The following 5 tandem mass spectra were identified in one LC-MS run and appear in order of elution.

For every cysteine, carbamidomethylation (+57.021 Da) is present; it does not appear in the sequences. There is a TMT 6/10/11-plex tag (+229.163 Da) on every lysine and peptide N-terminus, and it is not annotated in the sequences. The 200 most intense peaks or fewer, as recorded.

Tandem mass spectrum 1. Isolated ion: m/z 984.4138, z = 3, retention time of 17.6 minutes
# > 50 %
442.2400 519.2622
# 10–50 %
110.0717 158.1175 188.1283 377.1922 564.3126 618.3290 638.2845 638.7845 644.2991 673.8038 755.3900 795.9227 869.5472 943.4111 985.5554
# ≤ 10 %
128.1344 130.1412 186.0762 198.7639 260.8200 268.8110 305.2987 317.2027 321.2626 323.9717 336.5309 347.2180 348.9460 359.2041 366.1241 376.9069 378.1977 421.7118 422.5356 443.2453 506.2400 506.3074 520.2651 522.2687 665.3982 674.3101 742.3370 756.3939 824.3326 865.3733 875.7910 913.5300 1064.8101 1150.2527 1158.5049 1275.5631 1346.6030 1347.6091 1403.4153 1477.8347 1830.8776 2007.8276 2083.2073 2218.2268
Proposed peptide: SSDVHSSGSSDAHMDASGPSDSDM[Oxidation]PSR
Posterior probability: 90%
Mods: oxidation on M24
Explained intensity: 57%
Cleavages seen: 11 of 26
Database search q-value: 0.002
Protein: U2 snRNP-associated SURP motif-containing protein (U2surp, Q6NV83)
Interpreted peaks:
- 359.20: y3
- 506.24: y4
- 317.20: b1
- 519.26: b3
- 618.33: b4
- 755.39: b5
- 421.71: b6++
- 1275.56: b11
- 638.28: b11++
- 1346.60: b12
- 673.80: b12++
- 742.34: b13++
- 865.37: b15++
- 442.24: y4-CH4SO
- 644.30: y6-CH4SO
- 943.41: y9-CH4SO
- 1158.50: y12-CH4SO
- 110.07: imm(H)
- 128.13: reporter
- 130.14: reporter
- 443.25: y4-CH4SO 13C
- 520.27: b3 13C
- 638.78: b11++ 13C
- 674.31: b12++ 13C
- 756.39: b5 13C
- 1347.61: b12 13C

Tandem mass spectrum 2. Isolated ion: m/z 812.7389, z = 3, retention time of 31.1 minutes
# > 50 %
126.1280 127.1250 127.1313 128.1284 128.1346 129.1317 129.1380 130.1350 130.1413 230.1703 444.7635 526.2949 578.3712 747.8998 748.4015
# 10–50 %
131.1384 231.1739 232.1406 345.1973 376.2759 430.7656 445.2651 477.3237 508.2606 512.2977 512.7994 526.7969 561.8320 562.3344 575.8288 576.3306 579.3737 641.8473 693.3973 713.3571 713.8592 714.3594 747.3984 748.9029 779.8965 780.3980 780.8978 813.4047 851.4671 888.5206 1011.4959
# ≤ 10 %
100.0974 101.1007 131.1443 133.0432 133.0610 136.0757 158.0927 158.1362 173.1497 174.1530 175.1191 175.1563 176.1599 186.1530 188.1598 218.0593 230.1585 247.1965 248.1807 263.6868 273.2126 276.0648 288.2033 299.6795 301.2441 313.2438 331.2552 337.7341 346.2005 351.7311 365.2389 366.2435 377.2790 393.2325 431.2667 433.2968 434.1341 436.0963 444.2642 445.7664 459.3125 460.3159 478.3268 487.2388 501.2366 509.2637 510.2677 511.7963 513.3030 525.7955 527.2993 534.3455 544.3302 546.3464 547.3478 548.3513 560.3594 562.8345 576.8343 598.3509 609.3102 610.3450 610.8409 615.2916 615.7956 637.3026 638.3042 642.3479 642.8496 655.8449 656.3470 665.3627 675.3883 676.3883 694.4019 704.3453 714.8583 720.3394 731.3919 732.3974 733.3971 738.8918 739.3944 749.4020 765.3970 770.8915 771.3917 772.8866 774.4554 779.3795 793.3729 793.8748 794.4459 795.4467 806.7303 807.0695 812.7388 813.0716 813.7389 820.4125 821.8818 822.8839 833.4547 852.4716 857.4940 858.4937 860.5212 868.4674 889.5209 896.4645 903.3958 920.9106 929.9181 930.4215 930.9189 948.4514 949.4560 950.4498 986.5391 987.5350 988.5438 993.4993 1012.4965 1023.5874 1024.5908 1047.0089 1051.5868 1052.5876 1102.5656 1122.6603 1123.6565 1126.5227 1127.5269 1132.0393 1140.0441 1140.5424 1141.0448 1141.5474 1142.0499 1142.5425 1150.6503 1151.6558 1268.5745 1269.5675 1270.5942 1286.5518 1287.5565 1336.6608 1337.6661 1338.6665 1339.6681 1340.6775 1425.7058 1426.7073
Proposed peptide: DKGEYVCDCGTDTTK
Posterior probability: 99%
Mods: only the fixed ones
Explained intensity: 66%
Cleavages seen: 13 of 14
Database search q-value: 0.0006
Protein: Titin (Ttn, A2ASS6)
Interpreted peaks:
- 376.28: y1
- 477.32: y2
- 578.37: y3
- 693.40: y4
- 794.45: y5
- 851.47: y6
- 1011.50: y7
- 1126.52: y8
- 1286.55: y9
- 345.20: b1
- 351.73: b2++
- 888.52: b4
- 444.76: b4++
- 1051.59: b5
- 526.29: b5++
- 1150.65: b6
- 575.83: b6++
- 655.84: b7++
- 1425.71: b8
- 713.36: b8++
- 793.37: b9++
- 821.88: b10++
- 929.92: b12++
- 459.31: y2-H2O
- 230.16: y2-H2O++
- 560.36: y3-H2O
- 675.39: y4-H2O
- 833.45: y6-H2O
- 920.91: b12-H2O++
- 860.52: a4
- 1023.59: a5
- 1122.66: a6
- 806.73: p-H2O+++
- 807.07: p-NH3+++
- 812.74: p+++
- 218.06: int CG
- 276.06: int CD
- 434.13: int DCGT
- 436.10: int CDC
- 544.33: int KGE
- 133.04: imm(C(cam))
- 136.08: imm(Y)
- 230.17: tag ion
- 126.13: reporter
- 127.13: reporter
- 127.13: reporter
- 128.13: reporter
- 128.13: reporter
- 129.13: reporter
- 129.14: reporter
- 130.14: reporter
- 130.14: reporter
- 131.14: reporter
- 131.14: reporter
- 231.17: tag ion 13C
- 346.20: b1 13C
- 377.28: y1 13C
- 445.27: b4++ 13C
- 445.77: b4++ 13C2
- 460.32: y2-H2O 13C
- 478.33: y2 13C
- 526.80: b5++ 13C
- 527.30: b5++ 13C2
- 576.33: b6++ 13C
- 576.83: b6++ 13C2
- 579.37: y3 13C
- 656.35: b7++ 13C
- 676.39: y4-H2O 13C
- 694.40: y4 13C
- 713.86: b8++ 13C
- 714.36: b8++ 13C2
- 714.86: b8++ 13C3
- 793.87: b9++ 13C
- 795.45: y5 13C
- 813.07: p+++ 13C
- 813.40: p+++ 13C2
- 813.74: p+++ 13C3
- 852.47: y6 13C
- 889.52: b4 13C
- 930.42: b12++ 13C
- 930.92: b12++ 13C2
- 1012.50: y7 13C
- 1024.59: a5 13C
- 1052.59: b5 13C
- 1127.53: y8 13C
- 1151.66: b6 13C
- 1287.56: y9 13C
- 1426.71: b8 13C

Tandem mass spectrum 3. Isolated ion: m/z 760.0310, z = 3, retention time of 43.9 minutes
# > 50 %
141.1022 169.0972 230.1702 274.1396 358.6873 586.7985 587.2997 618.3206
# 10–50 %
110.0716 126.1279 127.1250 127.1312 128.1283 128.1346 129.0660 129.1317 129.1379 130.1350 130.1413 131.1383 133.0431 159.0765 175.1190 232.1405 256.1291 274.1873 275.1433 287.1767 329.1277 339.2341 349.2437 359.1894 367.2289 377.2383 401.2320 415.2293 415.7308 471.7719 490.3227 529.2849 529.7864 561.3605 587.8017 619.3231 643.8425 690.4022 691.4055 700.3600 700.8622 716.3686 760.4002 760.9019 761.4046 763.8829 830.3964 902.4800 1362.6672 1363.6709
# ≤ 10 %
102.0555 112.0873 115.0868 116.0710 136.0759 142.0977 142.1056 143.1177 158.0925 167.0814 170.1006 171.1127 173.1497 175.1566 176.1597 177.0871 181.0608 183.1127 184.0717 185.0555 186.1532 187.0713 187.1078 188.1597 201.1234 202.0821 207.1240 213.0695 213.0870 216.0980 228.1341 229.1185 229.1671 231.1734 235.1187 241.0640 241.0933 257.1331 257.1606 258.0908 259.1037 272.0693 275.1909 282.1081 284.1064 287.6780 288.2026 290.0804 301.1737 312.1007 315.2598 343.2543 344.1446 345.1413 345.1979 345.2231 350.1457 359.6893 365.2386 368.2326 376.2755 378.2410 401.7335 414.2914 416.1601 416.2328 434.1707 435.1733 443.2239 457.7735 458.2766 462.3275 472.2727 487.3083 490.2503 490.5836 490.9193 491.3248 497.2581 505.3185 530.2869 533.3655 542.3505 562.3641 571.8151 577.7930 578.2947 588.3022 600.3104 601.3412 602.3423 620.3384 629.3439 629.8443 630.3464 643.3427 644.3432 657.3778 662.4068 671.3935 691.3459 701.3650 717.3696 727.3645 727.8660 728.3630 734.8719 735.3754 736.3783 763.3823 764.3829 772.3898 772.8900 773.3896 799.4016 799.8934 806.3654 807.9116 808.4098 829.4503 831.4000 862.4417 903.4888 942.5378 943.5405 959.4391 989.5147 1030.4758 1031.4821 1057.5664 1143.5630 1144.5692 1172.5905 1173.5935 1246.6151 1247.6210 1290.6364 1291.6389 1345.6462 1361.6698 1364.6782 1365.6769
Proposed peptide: HPHDIIDDINSWCSGVPS
Posterior probability: 99%
Mods: only the fixed ones
Explained intensity: 42%
Cleavages seen: 9 of 17
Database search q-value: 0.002
Protein: Large ribosomal subunit protein uL11 (Rpl12, Q8C2K0)
Interpreted peaks:
- 367.23: b1
- 601.34: b3
- 301.17: b3++
- 716.37: b4
- 358.69: b4++
- 829.45: b5
- 415.23: b5++
- 942.54: b6
- 471.77: b6++
- 1057.57: b7
- 529.28: b7++
- 1172.59: b8
- 586.80: b8++
- 643.34: b9++
- 700.36: b10++
- 577.79: b8-H2O++
- 734.87: b11-H2O++
- 339.23: a1
- 344.14: int IDD
- 350.15: int PHD
- 691.35: int PHDIID
- 110.07: imm(H)
- 133.04: imm(C(cam))
- 230.17: tag ion
- 126.13: reporter
- 127.13: reporter
- 127.13: reporter
- 128.13: reporter
- 128.13: reporter
- 129.13: reporter
- 129.14: reporter
- 130.14: reporter
- 130.14: reporter
- 131.14: reporter
- 231.17: tag ion 13C
- 359.19: b4++ 13C
- 359.69: b4++ 13C2
- 368.23: b1 13C
- 415.73: b5++ 13C
- 416.23: b5++ 13C2
- 472.27: b6++ 13C
- 529.79: b7++ 13C
- 530.29: b7++ 13C2
- 578.29: b8-H2O++ 13C
- 587.30: b8++ 13C
- 587.80: b8++ 13C2
- 588.30: b8++ 13C3
- 602.34: b3 13C
- 643.84: b9++ 13C
- 644.34: b9++ 13C2
- 700.86: b10++ 13C
- 701.37: b10++ 13C2
- 717.37: b4 13C
- 943.54: b6 13C
- 1173.59: b8 13C
Probably mixed in: FLAEPDSAGEVR, 2+, precursor 760.40. Ions: y1 175.12, y2 274.19, b2 490.32, b3 561.36, y6 618.32, b4 690.40, y8 830.40, b6 902.48, y9 959.44, b7 989.51, y10 1030.48, y11 1143.56, b10 1246.62

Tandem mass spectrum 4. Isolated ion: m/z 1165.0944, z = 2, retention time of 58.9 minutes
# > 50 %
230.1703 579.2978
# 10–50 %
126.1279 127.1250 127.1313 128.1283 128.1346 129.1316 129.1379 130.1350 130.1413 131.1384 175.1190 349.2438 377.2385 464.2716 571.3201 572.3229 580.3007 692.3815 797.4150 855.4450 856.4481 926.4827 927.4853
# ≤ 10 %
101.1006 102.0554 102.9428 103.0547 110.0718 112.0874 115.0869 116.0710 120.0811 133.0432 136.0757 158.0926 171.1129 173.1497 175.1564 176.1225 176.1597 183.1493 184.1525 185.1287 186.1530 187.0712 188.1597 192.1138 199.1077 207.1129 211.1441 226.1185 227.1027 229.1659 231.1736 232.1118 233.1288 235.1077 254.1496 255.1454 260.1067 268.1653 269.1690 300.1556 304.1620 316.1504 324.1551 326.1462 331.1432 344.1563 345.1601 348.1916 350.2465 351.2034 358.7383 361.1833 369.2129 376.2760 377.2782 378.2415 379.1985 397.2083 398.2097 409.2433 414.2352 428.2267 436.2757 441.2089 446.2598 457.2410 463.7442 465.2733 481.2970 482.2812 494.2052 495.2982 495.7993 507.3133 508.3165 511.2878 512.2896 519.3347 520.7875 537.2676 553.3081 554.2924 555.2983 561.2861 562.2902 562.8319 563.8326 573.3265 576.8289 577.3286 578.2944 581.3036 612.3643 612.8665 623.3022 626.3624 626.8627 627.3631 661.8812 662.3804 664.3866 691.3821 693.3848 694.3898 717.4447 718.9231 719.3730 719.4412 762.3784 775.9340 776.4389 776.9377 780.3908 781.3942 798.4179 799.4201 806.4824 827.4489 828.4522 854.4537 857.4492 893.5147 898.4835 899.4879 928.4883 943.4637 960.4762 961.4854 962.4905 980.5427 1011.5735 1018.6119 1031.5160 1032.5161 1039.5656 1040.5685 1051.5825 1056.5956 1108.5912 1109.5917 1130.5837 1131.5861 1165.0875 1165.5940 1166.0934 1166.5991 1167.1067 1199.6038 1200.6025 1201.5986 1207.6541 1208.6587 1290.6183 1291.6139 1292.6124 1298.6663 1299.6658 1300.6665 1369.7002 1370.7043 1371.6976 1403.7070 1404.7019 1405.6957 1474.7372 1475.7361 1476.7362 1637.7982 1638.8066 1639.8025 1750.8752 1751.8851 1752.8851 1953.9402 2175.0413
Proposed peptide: FSDIYALCVAYPEPLGER
Posterior probability: 99%
Mods: only the fixed ones
Explained intensity: 85%
Cleavages seen: 15 of 17
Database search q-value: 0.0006
Protein: Cullin-2 (Cul2, Q9D4H8)
Interpreted peaks:
- 175.12: y1
- 304.16: y2
- 361.18: y3
- 571.32: y5
- 797.42: y7
- 960.48: y8
- 1031.52: y9
- 1130.58: y10
- 1290.62: y11
- 1403.71: y12
- 1474.74: y13
- 1637.80: y14
- 1750.88: y15
- 377.24: b1
- 464.27: b2
- 579.30: b3
- 692.38: b4
- 855.45: b5
- 926.48: b6
- 1039.57: b7
- 1199.60: b8
- 1298.67: b9
- 1369.70: b10
- 158.09: y1-NH3
- 344.16: y3-NH3
- 457.24: y4-NH3
- 553.31: y5-H2O
- 554.29: y5-NH3
- 780.39: y7-NH3
- 446.26: b2-H2O
- 561.29: b3-H2O
- 349.24: a1
- 436.28: a2
- 664.39: a4
- 827.45: a5
- 898.48: a6
- 1011.57: a7
- 1165.09: p++
- 171.11: int VA
- 183.15: int PL-CO
- 185.13: int AL
- 187.07: int GE
- 199.11: int PE-CO
- 207.11: int YA-CO
- 211.14: int PL
- 227.10: int PE
- 232.11: int CV-CO
- 235.11: int YA
- 260.11: int CV
- 268.17: int PLG
- 300.16: int LGE
- 316.15: int SDI
- 324.16: int PEP
- 331.14: int CVA
- 345.16: int ALC
- 348.19: int IYA
- 397.21: int EPLG
- 494.21: int CVAY
- 623.30: int PEPLGE
- 102.06: imm(E)
- 112.09: imm(R-NH3)
- 120.08: imm(F)
- 133.04: imm(C(cam))
- 136.08: imm(Y)
- 230.17: tag ion
- 126.13: reporter
- 127.13: reporter
- 127.13: reporter
- 128.13: reporter
- 128.13: reporter
- 129.13: reporter
- 129.14: reporter
- 130.14: reporter
- 130.14: reporter
- 131.14: reporter
- 176.12: y1 13C
- 184.15: int PL-CO 13C
- 231.17: tag ion 13C
- 269.17: int PLG 13C
- 350.25: a1 13C
- 378.24: b1 13C
- 398.21: int EPLG 13C
- 465.27: b2 13C
- 555.30: y5-NH3 13C
- 562.29: b3-H2O 13C
- 572.32: y5 13C
- 573.33: y5 13C2
- 580.30: b3 13C
- 581.30: b3 13C2
- 693.38: b4 13C
- 694.39: b4 13C2
- 781.39: y7-NH3 13C
- 798.42: y7 13C
- 799.42: y7 13C2
- 828.45: a5 13C
- 856.45: b5 13C
- 857.45: b5 13C2
- 899.49: a6 13C
- 927.49: b6 13C
- 928.49: b6 13C2
- 961.49: y8 13C
- 962.49: y8 13C2
- 1032.52: y9 13C
- 1040.57: b7 13C
- 1131.59: y10 13C
- 1165.59: p++ 13C
- 1166.09: p++ 13C2
- 1166.60: p++ 13C3
- 1200.60: b8 13C
- 1201.60: b8 13C2
- 1291.61: y11 13C
- 1292.61: y11 13C2
- 1299.67: b9 13C
- 1300.67: b9 13C2
- 1370.70: b10 13C
- 1371.70: b10 13C2
- 1404.70: y12 13C
- 1405.70: y12 13C2
- 1475.74: y13 13C
- 1476.74: y13 13C2
- 1638.81: y14 13C
- 1639.80: y14 13C2

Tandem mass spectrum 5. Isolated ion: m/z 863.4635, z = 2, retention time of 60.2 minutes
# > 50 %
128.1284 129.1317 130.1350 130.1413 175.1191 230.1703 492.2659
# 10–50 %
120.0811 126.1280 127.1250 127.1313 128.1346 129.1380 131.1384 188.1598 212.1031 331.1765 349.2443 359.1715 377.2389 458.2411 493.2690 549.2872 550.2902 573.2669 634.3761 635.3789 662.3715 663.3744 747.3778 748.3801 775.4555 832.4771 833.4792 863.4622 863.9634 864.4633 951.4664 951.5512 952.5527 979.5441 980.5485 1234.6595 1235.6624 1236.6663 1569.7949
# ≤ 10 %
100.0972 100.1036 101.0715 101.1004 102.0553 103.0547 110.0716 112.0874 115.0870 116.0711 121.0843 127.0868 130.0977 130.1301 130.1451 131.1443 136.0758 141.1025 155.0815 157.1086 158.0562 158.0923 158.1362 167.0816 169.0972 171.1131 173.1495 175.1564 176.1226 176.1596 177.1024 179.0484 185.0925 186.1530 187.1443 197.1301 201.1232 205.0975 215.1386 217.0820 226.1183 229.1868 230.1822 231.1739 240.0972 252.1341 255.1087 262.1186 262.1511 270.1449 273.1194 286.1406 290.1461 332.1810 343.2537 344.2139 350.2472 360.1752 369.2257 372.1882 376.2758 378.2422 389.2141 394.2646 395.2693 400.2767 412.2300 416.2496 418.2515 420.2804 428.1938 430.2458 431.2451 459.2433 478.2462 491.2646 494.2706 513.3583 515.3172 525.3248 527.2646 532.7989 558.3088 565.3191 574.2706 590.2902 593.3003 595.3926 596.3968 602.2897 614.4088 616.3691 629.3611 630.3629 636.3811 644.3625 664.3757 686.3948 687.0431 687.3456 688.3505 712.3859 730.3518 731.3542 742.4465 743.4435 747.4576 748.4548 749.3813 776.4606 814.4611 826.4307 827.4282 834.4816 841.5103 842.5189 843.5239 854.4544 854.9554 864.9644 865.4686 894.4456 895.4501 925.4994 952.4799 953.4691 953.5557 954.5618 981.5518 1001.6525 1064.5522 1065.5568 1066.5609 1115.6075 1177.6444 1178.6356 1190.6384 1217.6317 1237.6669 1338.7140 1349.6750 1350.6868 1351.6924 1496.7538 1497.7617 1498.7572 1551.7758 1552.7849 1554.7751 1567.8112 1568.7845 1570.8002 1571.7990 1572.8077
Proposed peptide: FDGLLGFPGGFVDR
Posterior probability: 99%
Mods: only the fixed ones
Explained intensity: 82%
Cleavages seen: 12 of 13
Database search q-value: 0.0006
Protein: Tudor-interacting repair regulator protein (Nudt16l1, Q8VHN8)
Interpreted peaks:
- 175.12: y1
- 290.15: y2
- 389.21: y3
- 593.30: y5
- 747.38: y7
- 894.45: y8
- 951.47: y9
- 1064.55: y10
- 1177.64: y11
- 1234.66: y12
- 1349.68: y13
- 377.24: b1
- 492.27: b2
- 549.29: b3
- 662.37: b4
- 775.46: b5
- 832.48: b6
- 979.54: b7
- 1190.64: b10
- 157.11: y1-H2O
- 158.09: y1-NH3
- 273.12: y2-NH3
- 372.19: y3-NH3
- 730.35: y7-NH3
- 1217.63: y12-NH3
- 644.36: b4-H2O
- 814.46: b6-H2O
- 1115.61: b9-H2O
- 349.24: a1
- 634.38: a4
- 747.46: a5
- 951.55: a7
- 854.45: p-H2O++
- 854.96: p-NH3++
- 863.46: p++
- 127.09: int PG-CO
- 155.08: int PG
- 171.11: int GL
- 177.10: int GF-CO
- 205.10: int GF
- 212.10: int PGG
- 262.12: int GGF
- 286.14: int DGL
- 359.17: int GFPG
- 458.24: int PGGFV
- 573.27: int PGGFVD
- 112.09: imm(R-NH3)
- 120.08: imm(F)
- 230.17: tag ion
- 126.13: reporter
- 127.13: reporter
- 127.13: reporter
- 128.13: reporter
- 128.13: reporter
- 129.13: reporter
- 129.14: reporter
- 130.13: reporter
- 130.14: reporter
- 130.14: reporter
- 130.15: reporter
- 131.14: reporter
- 131.14: reporter
- 121.08: imm(F) 13C
- 176.12: y1 13C
- 231.17: tag ion 13C
- 350.25: a1 13C
- 360.18: int GFPG 13C
- 378.24: b1 13C
- 459.24: int PGGFV 13C
- 493.27: b2 13C
- 494.27: b2 13C2
- 550.29: b3 13C
- 574.27: int PGGFVD 13C
- 635.38: a4 13C
- 636.38: a4 13C2
- 663.37: b4 13C
- 664.38: b4 13C2
- 731.35: y7-NH3 13C
- 748.38: y7 13C
- 748.45: a5 13C
- 749.38: y7 13C2
- 776.46: b5 13C
- 833.48: b6 13C
- 834.48: b6 13C2
- 863.96: p++ 13C
- 864.46: p++ 13C2
- 864.96: p++ 13C3
- 895.45: y8 13C
- 952.55: a7 13C
- 953.56: a7 13C2
- 954.56: a7 13C3
- 980.55: b7 13C
- 981.55: b7 13C2
- 1065.56: y10 13C
- 1066.56: y10 13C2
- 1235.66: y12 13C
- 1236.67: y12 13C2
- 1237.67: y12 13C3
- 1350.69: y13 13C
- 1351.69: y13 13C2

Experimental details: The specimen is from Mus musculus. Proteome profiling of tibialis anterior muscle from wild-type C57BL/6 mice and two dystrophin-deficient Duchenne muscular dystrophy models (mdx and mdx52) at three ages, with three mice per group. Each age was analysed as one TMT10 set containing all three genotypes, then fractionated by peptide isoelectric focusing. The sample: strain: C57BL/6 background; material: tibialis anterior muscle; health: mixed: healthy and Duchenne muscular dystrophy models; time: 16 weeks of age; multiplexed genotypes: wild type, mdx, mdx52 (3 mice each); fraction: IEF fraction 24. The protein sample was treated with trypsin for digestion. Acquisition: HCD on Q Exactive.